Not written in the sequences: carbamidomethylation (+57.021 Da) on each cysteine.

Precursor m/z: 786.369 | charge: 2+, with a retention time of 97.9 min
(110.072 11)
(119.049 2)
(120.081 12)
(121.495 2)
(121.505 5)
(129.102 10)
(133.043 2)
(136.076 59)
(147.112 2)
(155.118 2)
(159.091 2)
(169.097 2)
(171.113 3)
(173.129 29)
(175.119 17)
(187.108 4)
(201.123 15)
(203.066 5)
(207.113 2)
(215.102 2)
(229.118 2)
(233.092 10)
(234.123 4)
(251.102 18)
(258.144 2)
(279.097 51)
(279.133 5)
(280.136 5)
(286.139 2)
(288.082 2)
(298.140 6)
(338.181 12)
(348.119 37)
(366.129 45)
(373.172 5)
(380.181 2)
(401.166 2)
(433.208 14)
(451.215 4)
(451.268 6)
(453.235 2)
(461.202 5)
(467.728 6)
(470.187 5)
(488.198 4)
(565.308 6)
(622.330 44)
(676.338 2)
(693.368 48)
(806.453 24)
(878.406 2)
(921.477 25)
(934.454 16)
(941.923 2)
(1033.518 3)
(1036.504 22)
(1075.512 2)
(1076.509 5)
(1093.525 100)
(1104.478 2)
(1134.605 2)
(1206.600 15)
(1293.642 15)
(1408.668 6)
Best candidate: YDSLGDDLAGNLYR
Estimated probability: 99%
Molecular formula: C68H102N18O25
Calculated monoisotopic mass: 1570.7264 Da
Share of listed intensity explained: 81%
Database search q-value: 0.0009
Protein: Arginine kinase 1 (NEMVEDRAFT_v1g79604, A7RER2)
Peptide ends: one end was not made by the enzyme
Assigned peaks:
(110.072 11) = unassigned
(119.049 2) = unassigned
(120.081 12) = unassigned
(121.495 2) = unassigned
(121.505 5) = unassigned
(129.102 10) = unassigned
(133.043 2) = unassigned
(136.076 59) = immonium Y
(147.112 2) = unassigned
(155.118 2) = unassigned
(159.091 2) = unassigned
(169.097 2) = unassigned
(171.113 3) = int. LG
(173.129 29) = int. SL-CO
(175.119 17) = y1
(187.108 4) = unassigned
(201.123 15) = int. SL
(203.066 5) = int. DS
(207.113 2) = unassigned
(215.102 2) = unassigned
(229.118 2) = int. DL
(233.092 10) = unassigned
(234.123 4) = unassigned
(251.102 18) = a2
(258.144 2) = int. SLG
(279.097 51) = b2
(279.133 5) = unassigned
(280.136 5) = unassigned
(286.139 2) = int. LGD
(288.082 2) = int. GDD
(298.140 6) = unassigned
(338.181 12) = y2
(348.119 37) = b3-H2O
(366.129 45) = b3
(373.172 5) = int. DSLG
(380.181 2) = unassigned
(401.166 2) = int. LGDD
(433.208 14) = unassigned
(451.215 4) = unassigned
(451.268 6) = y3
(453.235 2) = unassigned
(461.202 5) = b4-H2O
(467.728 6) = unassigned
(470.187 5) = unassigned
(488.198 4) = unassigned
(565.308 6) = y4
(622.330 44) = y5
(676.338 2) = y6-NH3
(693.368 48) = y6
(806.453 24) = y7
(878.406 2) = unassigned
(921.477 25) = y8
(934.454 16) = unassigned
(941.923 2) = unassigned
(1033.518 3) = unassigned
(1036.504 22) = y9
(1075.512 2) = y10-H2O
(1076.509 5) = y10-NH3
(1093.525 100) = y10
(1104.478 2) = unassigned
(1134.605 2) = unassigned
(1206.600 15) = y11
(1293.642 15) = y12
(1408.668 6) = y13

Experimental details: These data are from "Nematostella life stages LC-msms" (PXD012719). The sample comes from Nematostella vectensis. Proteins were proteolysed with trypsin. Fragment spectra were generated by HCD and measured on Q Exactive.